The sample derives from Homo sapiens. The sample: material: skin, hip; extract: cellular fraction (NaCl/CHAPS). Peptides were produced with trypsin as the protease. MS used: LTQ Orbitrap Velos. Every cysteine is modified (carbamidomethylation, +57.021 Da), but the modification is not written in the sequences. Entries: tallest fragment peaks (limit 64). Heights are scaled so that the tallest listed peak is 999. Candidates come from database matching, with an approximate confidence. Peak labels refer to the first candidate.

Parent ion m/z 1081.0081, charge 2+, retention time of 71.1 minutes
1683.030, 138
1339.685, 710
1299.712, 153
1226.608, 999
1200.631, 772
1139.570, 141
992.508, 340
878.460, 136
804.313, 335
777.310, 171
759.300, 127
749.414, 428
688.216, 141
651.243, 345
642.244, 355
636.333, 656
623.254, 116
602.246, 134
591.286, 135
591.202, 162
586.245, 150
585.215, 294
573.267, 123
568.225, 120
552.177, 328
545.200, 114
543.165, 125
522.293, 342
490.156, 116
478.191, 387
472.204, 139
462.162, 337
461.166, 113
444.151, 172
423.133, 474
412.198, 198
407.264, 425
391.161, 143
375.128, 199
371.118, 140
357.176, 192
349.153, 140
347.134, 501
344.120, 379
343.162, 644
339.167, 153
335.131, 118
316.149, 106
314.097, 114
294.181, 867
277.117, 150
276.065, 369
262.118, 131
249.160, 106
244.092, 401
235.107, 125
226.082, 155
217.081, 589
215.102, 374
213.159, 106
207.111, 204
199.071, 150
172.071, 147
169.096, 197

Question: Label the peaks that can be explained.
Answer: 294.181 (y2 +FK); 407.264 (y3 +L); 522.293 (y4 +D); 636.333 (y5 +N); 749.414 (y6 +L); 878.460 (y7 +E); 992.508 (y8 +N); 1139.570 (y9 +F); 1226.608 (y10 +S); 1339.685 (y11 +I); 215.102 (b2 +VD); 316.149 (b3 +T); 602.246 (b6 +DGN); 585.215 (b6-NH3); 804.313 (b8-H2O); 335.131 (int. NGY); 339.167 (int. NEL-H2O); 343.162 (int. LND); 344.120 (int. DGNG); 349.153 (int. SFN); 357.176 (int. NEL); 391.161 (int. FNE); 472.204 (int. ELND); 478.191 (int. SFNE)

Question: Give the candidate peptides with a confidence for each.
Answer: VDTDGNGYISFNELNDLFK, 99%